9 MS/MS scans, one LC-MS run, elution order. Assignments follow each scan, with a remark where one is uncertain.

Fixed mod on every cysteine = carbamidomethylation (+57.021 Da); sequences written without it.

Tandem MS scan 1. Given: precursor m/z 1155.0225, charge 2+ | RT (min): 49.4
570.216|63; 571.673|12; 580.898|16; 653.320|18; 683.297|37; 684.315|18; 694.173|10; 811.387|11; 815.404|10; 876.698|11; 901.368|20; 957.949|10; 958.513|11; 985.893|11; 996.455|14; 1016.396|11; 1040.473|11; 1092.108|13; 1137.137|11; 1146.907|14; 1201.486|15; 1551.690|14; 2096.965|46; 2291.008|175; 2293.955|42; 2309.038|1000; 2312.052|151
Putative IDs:
1. DPNNELSMNGQLGQSASAGYQK	high, 90%
Calculated monoisotopic mass: 2308.0390 Da
Precursor mass error: -3.7 ppm
Intensity explained: 69%
Neutral mass: 2308.030 Da
Peak annotations: b5 (570.216); y6 (653.320); b6 (683.297); y8 (811.387); b8 (901.368); y10 (996.455); y20-17^2+ (1040.473); y20 (2096.965); p (2309.038)

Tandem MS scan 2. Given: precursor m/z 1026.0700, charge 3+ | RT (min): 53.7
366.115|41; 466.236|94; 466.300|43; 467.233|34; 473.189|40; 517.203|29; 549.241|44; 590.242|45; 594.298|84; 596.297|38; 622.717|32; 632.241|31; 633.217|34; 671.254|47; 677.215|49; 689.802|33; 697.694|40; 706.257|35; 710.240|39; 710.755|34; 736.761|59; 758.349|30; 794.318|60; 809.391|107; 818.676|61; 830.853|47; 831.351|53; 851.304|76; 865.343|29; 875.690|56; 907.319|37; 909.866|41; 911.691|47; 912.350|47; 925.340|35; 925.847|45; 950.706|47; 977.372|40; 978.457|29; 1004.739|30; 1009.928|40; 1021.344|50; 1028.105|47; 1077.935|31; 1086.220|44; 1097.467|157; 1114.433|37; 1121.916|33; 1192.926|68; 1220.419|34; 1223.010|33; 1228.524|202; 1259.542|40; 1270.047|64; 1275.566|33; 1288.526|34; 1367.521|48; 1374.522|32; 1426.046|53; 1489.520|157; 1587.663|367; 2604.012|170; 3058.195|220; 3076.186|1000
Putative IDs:
1. DIDECESGTHNCAPDFMCQNTQGSFR	high, 90%
Calculated monoisotopic mass: 3075.1852 Da
Precursor mass error: +1.0 ppm
Intensity explained: 55%
Neutral mass: 3075.188 Da
Peak annotations: y4 (466.236); b4 (473.189); y9^2+ (549.241); y5 (594.298); b5 (633.217); b13-17^2+ (736.761); y7 (809.391); b15^2+ (851.304); y15^2+ (909.866); y23^3+ (911.691); y9 (1097.467); y10 (1228.524); b13 (1489.520); y13 (1587.663); y22 (2604.012); p (3076.186)

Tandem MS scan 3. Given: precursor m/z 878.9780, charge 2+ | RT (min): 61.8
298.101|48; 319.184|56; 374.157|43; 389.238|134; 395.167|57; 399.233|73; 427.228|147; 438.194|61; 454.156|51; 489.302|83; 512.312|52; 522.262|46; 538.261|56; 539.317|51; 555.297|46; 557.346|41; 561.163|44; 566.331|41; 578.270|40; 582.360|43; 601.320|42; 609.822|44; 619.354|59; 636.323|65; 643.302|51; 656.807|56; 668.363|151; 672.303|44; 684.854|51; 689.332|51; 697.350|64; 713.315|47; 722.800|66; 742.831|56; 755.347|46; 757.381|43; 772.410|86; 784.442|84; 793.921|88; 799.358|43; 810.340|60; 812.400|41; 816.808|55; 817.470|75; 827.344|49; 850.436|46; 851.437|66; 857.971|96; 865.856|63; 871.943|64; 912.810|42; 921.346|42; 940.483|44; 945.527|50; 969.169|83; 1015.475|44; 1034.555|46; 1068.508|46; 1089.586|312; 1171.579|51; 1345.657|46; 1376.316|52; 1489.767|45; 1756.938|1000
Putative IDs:
1. LGAGGALQGSQSLEVLEK	high, 90%
Calculated monoisotopic mass: 1755.9367 Da
Precursor mass error: +2.7 ppm
Intensity explained: 42%
Neutral mass: 1755.941 Da
Peak annotations: y3 (389.238); a6 (399.233); b6 (427.228); b8 (668.363); y16^2+ (793.921); y7 (817.470); b11 (940.483); y8 (945.527); y10 (1089.586); p (1756.938)

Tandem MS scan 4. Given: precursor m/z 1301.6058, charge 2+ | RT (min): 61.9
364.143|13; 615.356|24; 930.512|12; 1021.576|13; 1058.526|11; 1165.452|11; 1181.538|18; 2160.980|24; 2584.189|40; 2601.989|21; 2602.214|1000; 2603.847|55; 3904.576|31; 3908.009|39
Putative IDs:
1. IEQAQSWM[+15.9949]ENPTIDDGGVGQAAIR	low, 60%
Neutral mass: 2601.197 Da
Peak annotations: y6 (615.356); y11 (1058.526); y20 (2160.980); p (2602.214)

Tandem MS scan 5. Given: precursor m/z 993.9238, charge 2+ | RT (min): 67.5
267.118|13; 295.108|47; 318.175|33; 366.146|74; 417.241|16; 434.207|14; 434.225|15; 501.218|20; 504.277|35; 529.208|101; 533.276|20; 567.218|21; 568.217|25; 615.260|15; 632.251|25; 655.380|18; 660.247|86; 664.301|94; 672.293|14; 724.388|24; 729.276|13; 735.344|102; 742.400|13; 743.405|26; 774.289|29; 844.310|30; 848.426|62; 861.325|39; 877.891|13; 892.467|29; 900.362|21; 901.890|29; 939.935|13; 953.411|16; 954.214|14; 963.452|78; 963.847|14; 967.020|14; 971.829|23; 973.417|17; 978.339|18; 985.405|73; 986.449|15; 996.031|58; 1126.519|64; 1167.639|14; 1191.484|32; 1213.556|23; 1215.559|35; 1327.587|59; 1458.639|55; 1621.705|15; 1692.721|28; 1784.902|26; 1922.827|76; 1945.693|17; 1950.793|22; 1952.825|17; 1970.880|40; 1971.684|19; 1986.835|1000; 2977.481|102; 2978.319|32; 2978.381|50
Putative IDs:
1. M[+15.9949]FAYMNSYDLACSVGGGK	very high, 99%
Calculated monoisotopic mass: 1985.8322 Da
Precursor mass error: +0.4 ppm
Intensity explained: 69%
Neutral mass: 1985.833 Da
Peak annotations: a2 (267.118); b2 (295.108); y4 (318.175); b3 (366.146); y5 (417.241); a4 (501.218); y6 (504.277); b4 (529.208); a5 (632.251); b5 (660.247); y7 (664.301); y8 (735.344); b6 (774.289); b7-17 (844.310); y9 (848.426); b7 (861.325); y10 (963.452); p-17^2+ (985.405); y11 (1126.519); y12 (1213.556); y13 (1327.587); y14 (1458.639); y15 (1621.705); y16 (1692.721); p (1986.835)

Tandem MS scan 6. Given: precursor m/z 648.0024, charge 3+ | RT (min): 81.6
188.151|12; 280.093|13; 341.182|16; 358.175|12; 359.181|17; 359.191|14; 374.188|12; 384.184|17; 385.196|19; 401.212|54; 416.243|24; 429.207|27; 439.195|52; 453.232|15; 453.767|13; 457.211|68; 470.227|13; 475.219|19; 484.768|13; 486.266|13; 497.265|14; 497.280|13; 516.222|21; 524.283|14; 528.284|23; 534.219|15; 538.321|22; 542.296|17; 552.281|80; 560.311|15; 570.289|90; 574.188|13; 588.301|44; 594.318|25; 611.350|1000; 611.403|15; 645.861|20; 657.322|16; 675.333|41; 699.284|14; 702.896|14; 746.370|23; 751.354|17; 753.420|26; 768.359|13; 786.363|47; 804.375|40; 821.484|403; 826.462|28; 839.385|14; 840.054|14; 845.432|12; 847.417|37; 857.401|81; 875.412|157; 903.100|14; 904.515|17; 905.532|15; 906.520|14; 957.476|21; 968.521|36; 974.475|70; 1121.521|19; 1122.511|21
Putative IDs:
1. EPFTLSEAVM[+15.9949]PIPLPER	very high, 99%
Calculated monoisotopic mass: 1940.9918 Da
Precursor mass error: -3.3 ppm
Intensity explained: 74%
Neutral mass: 1940.985 Da
Peak annotations: y3-17 (384.184); y3 (401.212); b4-18 (457.211); b4 (475.219); y8^2+ (484.768); y4-17 (497.265); b5-18 (570.289); b5 (588.301); y5-17 (594.318); y5 (611.350); b6-18 (657.322); b6 (675.333); b7-18 (786.363); b7 (804.375); y7 (821.484); a8 (847.417); b8-18 (857.401); b8 (875.412); y8 (968.521); b9 (974.475); b10 (1121.521)

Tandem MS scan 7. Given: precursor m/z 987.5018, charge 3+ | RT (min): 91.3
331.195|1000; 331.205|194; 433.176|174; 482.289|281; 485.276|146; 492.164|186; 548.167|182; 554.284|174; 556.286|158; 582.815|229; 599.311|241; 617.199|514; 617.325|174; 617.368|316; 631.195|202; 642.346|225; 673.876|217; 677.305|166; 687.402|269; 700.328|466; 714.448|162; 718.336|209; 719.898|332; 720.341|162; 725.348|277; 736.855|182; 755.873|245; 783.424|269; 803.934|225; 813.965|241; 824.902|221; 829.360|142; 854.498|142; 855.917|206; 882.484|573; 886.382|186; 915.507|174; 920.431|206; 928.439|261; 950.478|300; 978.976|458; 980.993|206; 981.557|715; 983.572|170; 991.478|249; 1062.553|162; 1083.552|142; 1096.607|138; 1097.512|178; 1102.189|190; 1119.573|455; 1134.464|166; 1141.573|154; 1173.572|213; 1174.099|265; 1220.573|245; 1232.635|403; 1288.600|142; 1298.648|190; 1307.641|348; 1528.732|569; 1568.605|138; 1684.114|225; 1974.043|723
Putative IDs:
1. VPTLATDALVNGGM[+15.9949]DGSILGM[+15.9949]DLATLAPSK	high, 90%
Calculated monoisotopic mass: 2959.4882 Da
Precursor mass error: -1.6 ppm
Intensity explained: 29%
Protein match: N-acetylmuramoyl-L-alanine amidase (LOC106564993, A0A1S3L7S4)
Neutral mass: 2959.484 Da
Peak annotations: y3 (331.195); internal-LGM[+15.9949]D (433.176); b5 (482.289); y7 (687.402); a9 (854.498); b9 (882.484); y9 (915.507); b10 (981.557); y10 (1062.553); y11 (1119.573); y12 (1232.635); b16 (1528.732)

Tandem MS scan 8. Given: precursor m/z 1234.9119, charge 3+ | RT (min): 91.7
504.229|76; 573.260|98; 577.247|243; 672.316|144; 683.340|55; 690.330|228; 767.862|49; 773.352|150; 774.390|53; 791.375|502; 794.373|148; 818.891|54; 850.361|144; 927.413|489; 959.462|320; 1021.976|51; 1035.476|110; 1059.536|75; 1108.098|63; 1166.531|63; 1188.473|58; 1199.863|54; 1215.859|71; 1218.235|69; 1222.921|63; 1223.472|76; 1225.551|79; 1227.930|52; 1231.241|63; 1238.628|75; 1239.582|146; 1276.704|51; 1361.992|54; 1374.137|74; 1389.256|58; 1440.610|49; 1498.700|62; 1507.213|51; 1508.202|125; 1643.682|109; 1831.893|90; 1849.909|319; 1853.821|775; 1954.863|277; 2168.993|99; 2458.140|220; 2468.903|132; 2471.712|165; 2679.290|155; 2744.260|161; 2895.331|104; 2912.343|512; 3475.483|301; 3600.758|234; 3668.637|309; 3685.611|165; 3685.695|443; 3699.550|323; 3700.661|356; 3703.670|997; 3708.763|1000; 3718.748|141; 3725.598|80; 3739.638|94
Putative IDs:
1. CIMVSVTPAPSLDYTLTPLNDVQYSSCLCANGR	high, 90%
Calculated monoisotopic mass: 3701.7198 Da
Precursor mass error: -1.6 ppm
Intensity explained: 42%
Neutral mass: 3701.714 Da
Peak annotations: b4 (504.229); y5 (577.247); b6-18 (672.316); b6 (690.330); b7 (791.375); y7 (850.361); y16^2+ (927.413); b9 (959.462); y20^2+ (1166.531); b12-18 (1238.628); y27-17^2+ (1498.700); y27^2+ (1507.213); y14 (1643.682); b17-18 (1831.893); b17 (1849.909); y16 (1853.821); y17 (1954.863); y19 (2168.993); b24 (2679.290); y24 (2744.260); y26-17 (2895.331); y26 (2912.343)

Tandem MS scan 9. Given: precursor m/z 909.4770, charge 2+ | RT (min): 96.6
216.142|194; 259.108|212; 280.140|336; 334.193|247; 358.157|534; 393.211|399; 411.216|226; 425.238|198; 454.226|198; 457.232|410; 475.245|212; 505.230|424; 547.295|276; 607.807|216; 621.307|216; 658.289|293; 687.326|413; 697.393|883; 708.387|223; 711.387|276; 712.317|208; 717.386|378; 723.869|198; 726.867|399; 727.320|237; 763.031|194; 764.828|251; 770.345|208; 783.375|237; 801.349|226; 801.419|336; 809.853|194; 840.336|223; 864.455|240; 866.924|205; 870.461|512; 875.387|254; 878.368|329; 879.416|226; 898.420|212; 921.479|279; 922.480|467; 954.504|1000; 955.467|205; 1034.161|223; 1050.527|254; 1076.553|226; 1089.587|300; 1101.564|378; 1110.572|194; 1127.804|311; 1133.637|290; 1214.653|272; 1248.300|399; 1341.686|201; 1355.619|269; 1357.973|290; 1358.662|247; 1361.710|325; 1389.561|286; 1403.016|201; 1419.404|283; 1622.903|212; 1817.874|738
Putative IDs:
1. EDLVFIFWAPDGAPLK	high, 85%
Calculated monoisotopic mass: 1816.9400 Da
Precursor mass error: -0.3 ppm
Intensity explained: 24%
Neutral mass: 1816.939 Da
Peak annotations: b3 (358.157); b4 (457.232); y7 (697.393); b6 (717.386); b7 (864.455); y9 (954.504); b8 (1050.527); y10 (1101.564); y11 (1214.653); y12 (1361.710)

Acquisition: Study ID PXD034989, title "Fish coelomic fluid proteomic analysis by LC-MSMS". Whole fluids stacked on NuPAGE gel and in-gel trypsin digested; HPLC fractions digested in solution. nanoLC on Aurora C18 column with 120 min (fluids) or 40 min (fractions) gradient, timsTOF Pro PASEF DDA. Protease used: trypsin. Spectra were acquired on timsTOF Pro.